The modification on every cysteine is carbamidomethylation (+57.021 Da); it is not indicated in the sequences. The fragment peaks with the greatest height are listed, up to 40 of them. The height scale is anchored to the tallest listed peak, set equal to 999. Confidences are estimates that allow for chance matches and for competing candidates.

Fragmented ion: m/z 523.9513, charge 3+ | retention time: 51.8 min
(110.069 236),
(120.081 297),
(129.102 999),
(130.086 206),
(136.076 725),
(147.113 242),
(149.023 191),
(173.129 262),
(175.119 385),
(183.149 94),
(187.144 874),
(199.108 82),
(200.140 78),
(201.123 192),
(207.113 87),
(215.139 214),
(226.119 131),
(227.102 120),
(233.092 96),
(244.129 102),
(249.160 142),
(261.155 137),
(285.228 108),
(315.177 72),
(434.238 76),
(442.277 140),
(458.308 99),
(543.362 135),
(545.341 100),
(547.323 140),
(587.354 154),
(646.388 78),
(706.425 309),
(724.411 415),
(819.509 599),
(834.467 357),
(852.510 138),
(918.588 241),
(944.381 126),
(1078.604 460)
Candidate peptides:
#1 TLYNPEKHEILGR | 99%
Formula: C70H112N20O21
Monoisotopic mass: 1568.8311 Da
Precursor mass error: +0.6 ppm
Cleavages seen: 7 of 12
Marked peaks:
mz,ion
110.07,immonium H
136.08,immonium Y
175.12,y1
187.14,a2
215.14,b2
458.31,y4
587.35,y5
724.41,y6
852.51,y7
1078.60,y9

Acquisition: The sample is from Schistosoma mansoni. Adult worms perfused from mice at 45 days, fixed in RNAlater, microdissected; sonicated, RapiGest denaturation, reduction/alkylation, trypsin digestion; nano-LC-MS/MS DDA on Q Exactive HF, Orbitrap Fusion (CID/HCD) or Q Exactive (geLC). Proteins were subjected to digestion with trypsin.